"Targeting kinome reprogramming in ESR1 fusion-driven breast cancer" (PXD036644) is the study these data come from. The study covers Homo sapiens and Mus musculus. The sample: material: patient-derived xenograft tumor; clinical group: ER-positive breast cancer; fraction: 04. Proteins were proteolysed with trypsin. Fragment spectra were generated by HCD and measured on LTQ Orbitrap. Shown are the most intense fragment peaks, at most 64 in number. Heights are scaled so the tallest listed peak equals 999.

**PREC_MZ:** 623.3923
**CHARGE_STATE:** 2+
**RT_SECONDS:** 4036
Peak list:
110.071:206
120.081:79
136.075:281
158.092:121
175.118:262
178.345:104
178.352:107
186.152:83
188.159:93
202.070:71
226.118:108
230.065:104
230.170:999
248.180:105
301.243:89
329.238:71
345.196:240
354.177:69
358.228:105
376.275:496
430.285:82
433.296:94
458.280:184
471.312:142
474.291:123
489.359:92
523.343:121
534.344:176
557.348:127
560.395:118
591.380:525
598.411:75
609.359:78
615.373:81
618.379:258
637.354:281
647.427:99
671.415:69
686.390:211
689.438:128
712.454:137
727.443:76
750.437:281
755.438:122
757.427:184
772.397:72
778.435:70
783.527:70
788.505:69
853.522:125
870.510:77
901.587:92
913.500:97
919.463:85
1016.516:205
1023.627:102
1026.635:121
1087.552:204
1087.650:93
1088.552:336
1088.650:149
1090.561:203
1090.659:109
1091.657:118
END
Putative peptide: [+229.1629]-DVLEAIK[+229.1629]
P(correct): 70%
Other candidates: [+229.1629]-DLVEAIK[+229.1629], 25%
Two adjacent residues could be the other way round.
Precursor neutral mass: 1244.770 Da
Assignments for the leading candidate:
tag ion	230.170
b1	345.196
y1	376.275
y2	489.359
b3	557.348
y3	560.395
b4	686.390
y4	689.438
b5	757.427
b6	870.510
y6	901.587